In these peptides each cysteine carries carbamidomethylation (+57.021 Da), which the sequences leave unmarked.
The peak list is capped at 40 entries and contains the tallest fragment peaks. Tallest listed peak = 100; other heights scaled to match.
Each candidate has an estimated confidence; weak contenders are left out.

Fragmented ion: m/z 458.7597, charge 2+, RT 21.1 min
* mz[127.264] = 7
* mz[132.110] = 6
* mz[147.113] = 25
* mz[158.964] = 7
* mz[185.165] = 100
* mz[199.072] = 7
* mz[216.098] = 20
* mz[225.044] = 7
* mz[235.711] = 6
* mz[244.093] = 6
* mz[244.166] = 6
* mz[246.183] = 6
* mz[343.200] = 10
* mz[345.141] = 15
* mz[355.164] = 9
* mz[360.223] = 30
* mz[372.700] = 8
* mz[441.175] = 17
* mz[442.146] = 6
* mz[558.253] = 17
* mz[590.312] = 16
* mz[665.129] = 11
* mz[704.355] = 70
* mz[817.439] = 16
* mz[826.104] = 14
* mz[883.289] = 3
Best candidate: VLNTENVK
Estimated confidence: 99%
Not ruled out: n/a
Formula: C39H69N11O14 | Explained intensity: 71% | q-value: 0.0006 | Neutral mass: 915.505 Da | Residues whose order the peaks leave open: T4-E5
Assigned peaks: y1 at 147.113 | a2 at 185.165 | internal NT at 216.098 | internal EN at 244.093 | y2 at 246.183 | y3-NH3 at 343.200 | internal NTE at 345.141 | y3 at 360.223 | y5 at 590.312 | y6 at 704.355 | y7 at 817.439

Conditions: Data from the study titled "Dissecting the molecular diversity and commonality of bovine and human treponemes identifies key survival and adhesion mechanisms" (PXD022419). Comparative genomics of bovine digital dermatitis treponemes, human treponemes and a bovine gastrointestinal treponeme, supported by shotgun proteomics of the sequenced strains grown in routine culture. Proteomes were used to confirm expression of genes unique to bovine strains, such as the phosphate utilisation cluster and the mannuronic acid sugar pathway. The sample: organism: Treponema pedis; material: cell pellet. Proteolysis: trypsin. The spectra were recorded on Q Exactive.